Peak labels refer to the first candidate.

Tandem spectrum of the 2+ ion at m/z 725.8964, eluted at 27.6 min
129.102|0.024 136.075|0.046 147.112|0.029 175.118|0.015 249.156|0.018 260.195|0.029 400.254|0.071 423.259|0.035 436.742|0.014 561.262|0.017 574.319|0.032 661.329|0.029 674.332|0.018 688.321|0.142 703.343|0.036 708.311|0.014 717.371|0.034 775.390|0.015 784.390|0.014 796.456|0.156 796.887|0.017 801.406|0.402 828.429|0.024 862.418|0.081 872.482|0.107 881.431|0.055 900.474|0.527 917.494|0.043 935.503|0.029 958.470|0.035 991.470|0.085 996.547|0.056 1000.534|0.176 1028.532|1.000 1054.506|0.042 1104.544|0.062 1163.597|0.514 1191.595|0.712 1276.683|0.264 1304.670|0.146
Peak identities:
* 129.102 = y1-H2O
* 136.075 = imm(Y)
* 147.112 = y1
* 260.195 = y2
* 423.259 = y3
* 688.321 = b6
* 801.406 = b7
* 872.482 = a8
* 900.474 = b8
* 1000.534 = a9
* 1028.532 = b9
* 1163.597 = a10
* 1191.595 = b10
* 1276.683 = a11
* 1304.670 = b11
Suggested sequence: SITRDDLVQYIK 0.99
Modifications: none; Formula: C64H107N17O21; Theoretical neutral mass: 1449.7827 Da; Precursor error: -3.1 ppm; Explained intensity: 80%; Backbone bonds with an ion: 6 of 11; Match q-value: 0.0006; From protein: mitochondrial processing peptidase (PPAR00522_LOCUS13793, A0A7S0V6E6); Residues: 221-232

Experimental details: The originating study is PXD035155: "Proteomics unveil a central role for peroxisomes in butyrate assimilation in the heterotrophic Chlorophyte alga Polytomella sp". Source species: Polytomella sp. SAG 198.80. Digestion protease: trypsin. The instrument was Q Exactive HF.